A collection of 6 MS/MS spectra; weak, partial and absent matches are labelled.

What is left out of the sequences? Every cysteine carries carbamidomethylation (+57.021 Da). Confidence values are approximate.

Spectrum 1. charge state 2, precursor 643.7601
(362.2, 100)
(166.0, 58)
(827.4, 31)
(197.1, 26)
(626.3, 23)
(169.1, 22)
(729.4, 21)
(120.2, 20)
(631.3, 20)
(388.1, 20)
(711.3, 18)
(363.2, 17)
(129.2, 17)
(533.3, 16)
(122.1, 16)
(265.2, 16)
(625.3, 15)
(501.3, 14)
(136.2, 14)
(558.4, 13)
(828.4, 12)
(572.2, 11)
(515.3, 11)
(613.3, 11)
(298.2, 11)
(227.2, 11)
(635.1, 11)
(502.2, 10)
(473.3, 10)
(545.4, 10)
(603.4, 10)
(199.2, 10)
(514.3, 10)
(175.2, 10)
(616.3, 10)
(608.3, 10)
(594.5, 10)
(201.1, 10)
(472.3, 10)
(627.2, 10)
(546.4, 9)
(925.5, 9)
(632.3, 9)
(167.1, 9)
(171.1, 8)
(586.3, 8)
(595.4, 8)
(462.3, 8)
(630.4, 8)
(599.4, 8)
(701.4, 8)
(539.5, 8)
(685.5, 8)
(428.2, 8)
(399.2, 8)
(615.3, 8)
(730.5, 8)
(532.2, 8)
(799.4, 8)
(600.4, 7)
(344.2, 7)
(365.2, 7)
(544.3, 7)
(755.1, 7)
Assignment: S[Phospho]PTS[Phospho]PVPVPVM[Oxidation]
Est. probability: 70%
Not ruled out: S[Phospho]PT[Phospho]SPVPVPVM[Oxidation], probability 20%; SPT[Phospho]S[Phospho]PVPVPVM[Oxidation], probability 5%
Localization is not certain.
From protein: Protein kinase C gamma type (PRKCG, P05129)
Residues: 687-697
Matched peaks (top candidate):
(362.2, 100) y3
(166.0, 58) y1
(827.4, 31) b8-H3PO4
(197.1, 26) ?
(626.3, 23) ?
(169.1, 22) ?
(729.4, 21) b6
(120.2, 20) ?
(631.3, 20) b6-H3PO4
(388.1, 20) ?
(711.3, 18) b6-H2O
(363.2, 17) y3 13C
(129.2, 17) ?
(533.3, 16) b4
(122.1, 16) ?
(265.2, 16) b2 or y2
(625.3, 15) ?
(501.3, 14) ?
(136.2, 14) ?
(558.4, 13) y5
(828.4, 12) b8-H3PO4 13C
(572.2, 11) ?
(515.3, 11) b4-H2O
(613.3, 11) ?
(298.2, 11) ?
(227.2, 11) ?
(635.1, 11) p-H2O 2+
(502.2, 10) ?
(473.3, 10) ?
(545.4, 10) ?
(603.4, 10) ?
(199.2, 10) ?
(514.3, 10) ?
(175.2, 10) ?
(616.3, 10) ?
(608.3, 10) ?
(594.5, 10) ?
(201.1, 10) ?
(472.3, 10) ?
(627.2, 10) ?
(546.4, 9) ?
(925.5, 9) b8
(632.3, 9) b6-H3PO4 13C
(167.1, 9) ?
(171.1, 8) ?
(586.3, 8) ?
(595.4, 8) ?
(462.3, 8) ?
(630.4, 8) b5
(599.4, 8) ?
(701.4, 8) ?
(539.5, 8) ?
(685.5, 8) ?
(428.2, 8) ?
(399.2, 8) ?
(615.3, 8) ?
(730.5, 8) b6 13C
(532.2, 8) b5-H3PO4
(799.4, 8) ?
(600.4, 7) ?
(344.2, 7) y3-H2O
(365.2, 7) ?
(544.3, 7) ?
(755.1, 7) ?

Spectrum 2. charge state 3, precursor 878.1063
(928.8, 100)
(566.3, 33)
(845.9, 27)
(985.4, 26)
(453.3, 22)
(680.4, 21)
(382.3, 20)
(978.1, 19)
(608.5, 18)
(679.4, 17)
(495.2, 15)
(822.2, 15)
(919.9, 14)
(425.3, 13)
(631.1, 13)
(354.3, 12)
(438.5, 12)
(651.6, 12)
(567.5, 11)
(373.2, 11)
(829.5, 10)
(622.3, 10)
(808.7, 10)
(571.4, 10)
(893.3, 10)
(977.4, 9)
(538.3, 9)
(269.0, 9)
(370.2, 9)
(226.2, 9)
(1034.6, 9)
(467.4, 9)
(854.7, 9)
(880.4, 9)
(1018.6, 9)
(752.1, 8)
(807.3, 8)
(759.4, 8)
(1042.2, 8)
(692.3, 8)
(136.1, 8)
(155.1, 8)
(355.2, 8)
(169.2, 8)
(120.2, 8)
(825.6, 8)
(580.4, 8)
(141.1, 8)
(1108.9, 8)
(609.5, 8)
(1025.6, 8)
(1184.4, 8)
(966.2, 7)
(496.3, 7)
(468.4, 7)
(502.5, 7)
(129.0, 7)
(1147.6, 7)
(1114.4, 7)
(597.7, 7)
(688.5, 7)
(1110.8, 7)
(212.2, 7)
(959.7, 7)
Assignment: APGGGLILPGSLTAS[Phospho]LECVKEETPR
Est. probability: 60%
Not ruled out: APGGGLILPGSLT[Phospho]ASLECVKEETPR, probability 25%; APGGGLILPGS[Phospho]LTASLECVKEETPR, probability 15%
Localization is not certain.
From protein: APC membrane recruitment protein 2 (AMER2, Q8N7J2)
Residues: 219-243
Matched peaks (top candidate):
(928.8, 100) y16 2+
(566.3, 33) b7
(845.9, 27) p-H3PO4 3+
(985.4, 26) ?
(453.3, 22) b6
(680.4, 21) ?
(382.3, 20) ?
(978.1, 19) ?
(608.5, 18) ?
(679.4, 17) b8
(495.2, 15) ?
(822.2, 15) ?
(919.9, 14) y16-H2O 2+
(425.3, 13) a6
(631.1, 13) y5 or y10 2+
(354.3, 12) ?
(438.5, 12) ?
(651.6, 12) ?
(567.5, 11) ?
(373.2, 11) y3
(829.5, 10) ?
(622.3, 10) ?
(808.7, 10) ?
(571.4, 10) ?
(893.3, 10) ?
(977.4, 9) y17 2+
(538.3, 9) a7
(269.0, 9) ?
(370.2, 9) ?
(226.2, 9) b3
(1034.6, 9) ?
(467.4, 9) ?
(854.7, 9) y24 3+
(880.4, 9) ?
(1018.6, 9) y8
(752.1, 8) ?
(807.3, 8) ?
(759.4, 8) y6
(1042.2, 8) ?
(692.3, 8) ?
(136.1, 8) ?
(155.1, 8) ?
(355.2, 8) ?
(169.2, 8) b2
(120.2, 8) ?
(825.6, 8) ?
(580.4, 8) ?
(141.1, 8) a2
(1108.9, 8) ?
(609.5, 8) ?
(1025.6, 8) ?
(1184.4, 8) ?
(966.2, 7) ?
(496.3, 7) ?
(468.4, 7) ?
(502.5, 7) y4
(129.0, 7) ?
(1147.6, 7) ?
(1114.4, 7) ?
(597.7, 7) ?
(688.5, 7) ?
(1110.8, 7) ?
(212.2, 7) ?
(959.7, 7) ?

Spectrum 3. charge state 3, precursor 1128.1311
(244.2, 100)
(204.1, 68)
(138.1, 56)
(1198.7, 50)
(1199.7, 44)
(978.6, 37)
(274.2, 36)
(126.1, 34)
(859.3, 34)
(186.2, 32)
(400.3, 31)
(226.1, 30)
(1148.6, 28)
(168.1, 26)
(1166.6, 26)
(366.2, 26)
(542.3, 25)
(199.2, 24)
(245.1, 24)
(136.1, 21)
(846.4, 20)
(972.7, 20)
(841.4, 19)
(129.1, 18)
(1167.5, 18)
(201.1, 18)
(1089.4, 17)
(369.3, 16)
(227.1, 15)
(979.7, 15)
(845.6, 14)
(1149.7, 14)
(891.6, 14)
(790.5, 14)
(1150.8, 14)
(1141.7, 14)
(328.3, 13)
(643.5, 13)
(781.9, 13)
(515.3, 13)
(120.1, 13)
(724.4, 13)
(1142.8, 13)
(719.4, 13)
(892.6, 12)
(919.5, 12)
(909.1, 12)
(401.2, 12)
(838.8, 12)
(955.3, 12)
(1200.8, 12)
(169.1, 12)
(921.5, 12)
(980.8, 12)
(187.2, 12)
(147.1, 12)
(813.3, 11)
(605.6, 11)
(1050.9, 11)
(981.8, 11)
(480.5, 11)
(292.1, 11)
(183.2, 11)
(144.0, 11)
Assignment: ESETCDHPPIVS[Phospho]EEDIS[Phospho]VGYSTFQDGVPK
Est. probability: 65%
Not ruled out: ES[Phospho]ETCDHPPIVS[Phospho]EEDISVGYSTFQDGVPK, probability 10%; ES[Phospho]ETCDHPPIVSEEDIS[Phospho]VGYSTFQDGVPK, probability 5%
Localization is not certain.
Matched peaks (top candidate):
(244.2, 100) y2
(204.1, 68) ?
(138.1, 56) ?
(1198.7, 50) y11
(1199.7, 44) y11 13C
(978.6, 37) y9
(274.2, 36) ?
(126.1, 34) ?
(859.3, 34) b7
(186.2, 32) ?
(400.3, 31) y4
(226.1, 30) y2-H2O
(1148.6, 28) b10-H2O
(168.1, 26) ?
(1166.6, 26) b10
(366.2, 26) ?
(542.3, 25) ?
(199.2, 24) b2-H2O
(245.1, 24) ?
(136.1, 21) imm Y
(846.4, 20) ?
(972.7, 20) ?
(841.4, 19) b7-H2O
(129.1, 18) ?
(1167.5, 18) b10 13C
(201.1, 18) ?
(1089.4, 17) ?
(369.3, 16) ?
(227.1, 15) ?
(979.7, 15) y9 13C
(845.6, 14) ?
(1149.7, 14) b10-H2O 13C
(891.6, 14) y8
(790.5, 14) y7
(1150.8, 14) ?
(1141.7, 14) y10
(328.3, 13) b3-H2O
(643.5, 13) y6
(781.9, 13) ?
(515.3, 13) y5
(120.1, 13) imm F
(724.4, 13) ?
(1142.8, 13) ?
(719.4, 13) ?
(892.6, 12) ?
(919.5, 12) ?
(909.1, 12) ?
(401.2, 12) ?
(838.8, 12) ?
(955.3, 12) ?
(1200.8, 12) ?
(169.1, 12) ?
(921.5, 12) ?
(980.8, 12) ?
(187.2, 12) ?
(147.1, 12) y1
(813.3, 11) ?
(605.6, 11) ?
(1050.9, 11) ?
(981.8, 11) ?
(480.5, 11) ?
(292.1, 11) ?
(183.2, 11) ?
(144.0, 11) ?

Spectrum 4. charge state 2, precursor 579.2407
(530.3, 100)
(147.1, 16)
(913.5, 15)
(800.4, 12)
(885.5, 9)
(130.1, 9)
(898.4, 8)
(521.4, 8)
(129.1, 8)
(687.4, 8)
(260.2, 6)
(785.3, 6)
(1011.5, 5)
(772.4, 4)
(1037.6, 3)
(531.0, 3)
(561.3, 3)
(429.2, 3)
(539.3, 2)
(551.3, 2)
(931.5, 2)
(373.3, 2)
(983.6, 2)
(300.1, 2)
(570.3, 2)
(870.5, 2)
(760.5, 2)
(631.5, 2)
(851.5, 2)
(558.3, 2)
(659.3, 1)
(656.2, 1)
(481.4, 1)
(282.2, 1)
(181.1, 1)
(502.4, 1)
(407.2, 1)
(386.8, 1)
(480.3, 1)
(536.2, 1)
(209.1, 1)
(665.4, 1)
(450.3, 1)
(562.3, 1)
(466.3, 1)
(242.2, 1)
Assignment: no peptide assigned

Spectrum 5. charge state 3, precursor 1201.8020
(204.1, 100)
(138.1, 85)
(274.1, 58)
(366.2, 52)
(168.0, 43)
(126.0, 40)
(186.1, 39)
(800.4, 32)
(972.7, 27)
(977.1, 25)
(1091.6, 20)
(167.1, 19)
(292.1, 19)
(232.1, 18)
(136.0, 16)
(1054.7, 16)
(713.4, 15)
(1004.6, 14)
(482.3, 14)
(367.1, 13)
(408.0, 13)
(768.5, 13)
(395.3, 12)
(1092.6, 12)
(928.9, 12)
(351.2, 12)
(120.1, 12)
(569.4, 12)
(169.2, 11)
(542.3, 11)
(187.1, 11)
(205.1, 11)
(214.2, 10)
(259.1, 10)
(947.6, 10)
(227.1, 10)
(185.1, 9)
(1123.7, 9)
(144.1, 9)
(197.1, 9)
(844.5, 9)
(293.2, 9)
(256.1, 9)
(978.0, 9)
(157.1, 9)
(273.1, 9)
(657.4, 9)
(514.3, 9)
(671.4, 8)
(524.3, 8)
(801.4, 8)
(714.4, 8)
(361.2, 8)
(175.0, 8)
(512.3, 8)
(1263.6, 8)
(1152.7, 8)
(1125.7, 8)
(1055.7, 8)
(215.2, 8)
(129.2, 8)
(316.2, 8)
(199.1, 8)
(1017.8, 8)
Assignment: no peptide assigned

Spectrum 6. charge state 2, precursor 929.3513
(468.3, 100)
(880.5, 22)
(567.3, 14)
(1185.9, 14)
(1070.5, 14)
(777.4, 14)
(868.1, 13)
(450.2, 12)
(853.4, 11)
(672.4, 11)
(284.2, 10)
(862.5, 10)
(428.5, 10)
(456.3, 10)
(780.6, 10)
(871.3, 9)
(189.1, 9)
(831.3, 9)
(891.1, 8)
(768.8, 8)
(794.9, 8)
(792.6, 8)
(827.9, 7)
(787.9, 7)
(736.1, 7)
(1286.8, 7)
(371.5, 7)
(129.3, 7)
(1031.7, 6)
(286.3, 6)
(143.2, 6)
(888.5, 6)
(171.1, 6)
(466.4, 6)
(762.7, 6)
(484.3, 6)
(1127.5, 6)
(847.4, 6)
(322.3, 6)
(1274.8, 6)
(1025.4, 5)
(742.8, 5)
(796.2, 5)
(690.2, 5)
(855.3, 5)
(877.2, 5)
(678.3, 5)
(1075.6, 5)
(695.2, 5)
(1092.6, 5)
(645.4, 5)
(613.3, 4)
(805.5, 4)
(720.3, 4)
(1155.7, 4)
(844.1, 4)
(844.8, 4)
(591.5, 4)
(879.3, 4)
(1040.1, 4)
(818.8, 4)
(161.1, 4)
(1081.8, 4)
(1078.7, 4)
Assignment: STSS[Phospho]ETDCNDNVPSHK
Est. probability: 65%
Not ruled out: STSSET[Phospho]DCNDNVPSHK, probability 15%; STS[Phospho]SETDCNDNVPSHK, probability 5%; S[Phospho]TSSETDCNDNVPSHK, probability 5%
Localization is not certain.
From protein: GRB2-associated-binding protein 1 (GAB1, Q13480)
Residues: 206-221
Matched peaks (top candidate):
(468.3, 100) y4
(880.5, 22) p-H3PO4 2+
(567.3, 14) y5
(1185.9, 14) ?
(1070.5, 14) y9
(777.4, 14) ?
(868.1, 13) ?
(450.2, 12) y4-H2O
(853.4, 11) ?
(672.4, 11) ?
(284.2, 10) y2
(862.5, 10) ?
(428.5, 10) ?
(456.3, 10) ?
(780.6, 10) ?
(871.3, 9) ?
(189.1, 9) b2
(831.3, 9) ?
(891.1, 8) ?
(768.8, 8) ?
(794.9, 8) ?
(792.6, 8) ?
(827.9, 7) ?
(787.9, 7) ?
(736.1, 7) ?
(1286.8, 7) ?
(371.5, 7) ?
(129.3, 7) ?
(1031.7, 6) ?
(286.3, 6) ?
(143.2, 6) ?
(888.5, 6) ?
(171.1, 6) b2-H2O
(466.4, 6) ?
(762.7, 6) ?
(484.3, 6) ?
(1127.5, 6) ?
(847.4, 6) ?
(322.3, 6) ?
(1274.8, 6) ?
(1025.4, 5) ?
(742.8, 5) ?
(796.2, 5) ?
(690.2, 5) b7-H3PO4
(855.3, 5) ?
(877.2, 5) ?
(678.3, 5) ?
(1075.6, 5) ?
(695.2, 5) ?
(1092.6, 5) ?
(645.4, 5) a6
(613.3, 4) ?
(805.5, 4) ?
(720.3, 4) ?
(1155.7, 4) ?
(844.1, 4) ?
(844.8, 4) ?
(591.5, 4) ?
(879.3, 4) ?
(1040.1, 4) ?
(818.8, 4) ?
(161.1, 4) a2
(1081.8, 4) ?
(1078.7, 4) ?

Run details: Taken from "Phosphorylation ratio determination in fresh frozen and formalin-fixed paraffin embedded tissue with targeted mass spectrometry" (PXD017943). The sample originates from Homo sapiens. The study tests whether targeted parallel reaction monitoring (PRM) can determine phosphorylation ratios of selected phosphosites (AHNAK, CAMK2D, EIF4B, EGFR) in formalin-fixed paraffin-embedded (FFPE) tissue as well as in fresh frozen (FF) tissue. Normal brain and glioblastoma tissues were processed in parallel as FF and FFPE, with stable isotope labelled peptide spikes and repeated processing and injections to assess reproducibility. Which instrument? Orbitrap Fusion Lumos. The fragment scans are low resolution (about ±0.5 m/z).